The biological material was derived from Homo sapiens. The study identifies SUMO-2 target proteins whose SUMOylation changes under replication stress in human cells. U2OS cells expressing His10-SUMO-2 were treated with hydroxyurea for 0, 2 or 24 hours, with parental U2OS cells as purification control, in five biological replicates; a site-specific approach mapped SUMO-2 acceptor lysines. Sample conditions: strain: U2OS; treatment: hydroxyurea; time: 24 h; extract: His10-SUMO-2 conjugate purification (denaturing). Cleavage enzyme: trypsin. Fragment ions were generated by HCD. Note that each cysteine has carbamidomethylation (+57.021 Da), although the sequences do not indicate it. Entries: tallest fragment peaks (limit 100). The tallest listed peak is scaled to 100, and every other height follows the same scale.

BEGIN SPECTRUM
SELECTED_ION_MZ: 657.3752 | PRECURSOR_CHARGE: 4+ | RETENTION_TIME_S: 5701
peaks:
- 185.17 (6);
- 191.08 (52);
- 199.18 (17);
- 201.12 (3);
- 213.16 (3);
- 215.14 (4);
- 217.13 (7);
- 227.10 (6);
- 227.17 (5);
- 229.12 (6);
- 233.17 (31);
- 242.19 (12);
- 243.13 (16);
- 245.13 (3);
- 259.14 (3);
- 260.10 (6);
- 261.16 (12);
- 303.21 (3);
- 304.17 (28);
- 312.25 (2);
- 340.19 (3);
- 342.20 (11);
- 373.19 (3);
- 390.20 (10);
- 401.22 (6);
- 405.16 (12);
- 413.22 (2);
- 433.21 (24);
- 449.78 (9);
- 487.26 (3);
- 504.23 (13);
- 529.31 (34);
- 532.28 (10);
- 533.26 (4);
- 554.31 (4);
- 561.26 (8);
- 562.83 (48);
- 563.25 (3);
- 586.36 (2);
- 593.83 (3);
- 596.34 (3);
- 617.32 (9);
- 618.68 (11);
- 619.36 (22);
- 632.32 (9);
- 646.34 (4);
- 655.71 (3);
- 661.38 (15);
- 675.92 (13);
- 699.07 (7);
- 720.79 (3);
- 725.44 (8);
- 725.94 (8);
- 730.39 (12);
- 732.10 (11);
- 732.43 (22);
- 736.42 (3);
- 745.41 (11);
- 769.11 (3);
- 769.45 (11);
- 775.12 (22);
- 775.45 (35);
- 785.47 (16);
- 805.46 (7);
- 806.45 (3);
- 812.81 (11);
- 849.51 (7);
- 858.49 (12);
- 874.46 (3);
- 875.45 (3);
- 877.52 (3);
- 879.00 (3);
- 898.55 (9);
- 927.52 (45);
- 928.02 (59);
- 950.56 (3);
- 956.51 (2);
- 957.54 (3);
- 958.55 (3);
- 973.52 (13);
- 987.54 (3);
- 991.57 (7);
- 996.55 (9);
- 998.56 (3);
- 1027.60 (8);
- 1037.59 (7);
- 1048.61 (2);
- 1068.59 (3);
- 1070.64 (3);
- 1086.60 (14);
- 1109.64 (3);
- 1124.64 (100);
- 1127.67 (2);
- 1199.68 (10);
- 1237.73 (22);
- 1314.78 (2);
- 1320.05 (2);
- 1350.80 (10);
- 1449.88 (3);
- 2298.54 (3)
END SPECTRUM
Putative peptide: [+43.0058]-FLEVIKPFCVILPEIQKPERK [confident]
PTMs: carbamylation on the N-terminus | Formula: C123H200N30O31S | Calculated monoisotopic mass: 2625.4717 Da | Precursor error: +0.0 ppm | Explained intensity: 75% | Bond coverage: 17 of 20 | Neutral mass: 2625.472 Da | Residues whose order the peaks leave open: Q16-K17, P18-E19, R20-K21
Ions assigned: 185.17 int. VI-28, 191.08 b1, 199.18 int. IL-28, 201.12 int. EV-28, 213.16 int. VI, 215.14 int. LE-28, 217.13 int. PF-28, 227.10 int. PE, 227.17 int. IL, 229.12 int. EV, 242.19 int. IK, 243.13 int. LE, 245.13 int. PF, 303.21 y2, 304.17 b2, 340.19 int. LPE, 342.20 int. LEV, 373.19 int. CVI, 405.16 int. PFC, 433.21 b3, 449.78 y7^2, 504.23 int. PFCV, 529.31 y4, 532.28 b4, 533.26 int. KPFC, 554.31 y9-17^2, 562.83 y9^2, 596.34 int. PEIQK, 617.32 int. PFCVI, 618.68 y15^3, 619.36 y10^2, 661.38 y16^3, 675.92 y11^2, 699.07 y17^3, 725.44 y12^2, 725.94 y12^2 isotope, 730.39 int. PFCVIL, 732.10 y18^3, 775.12 y19^3, 775.45 y19^3 isotope, 785.47 y6, 805.46 y13^2, 812.81 y20^3, 879.00 y14^2, 898.55 y7, 927.52 y15^2, 928.02 y15^2 isotope, 991.57 y16^2, 1027.60 y8, 1124.64 y9, 1237.73 y10, 1350.80 y11, 1449.88 y12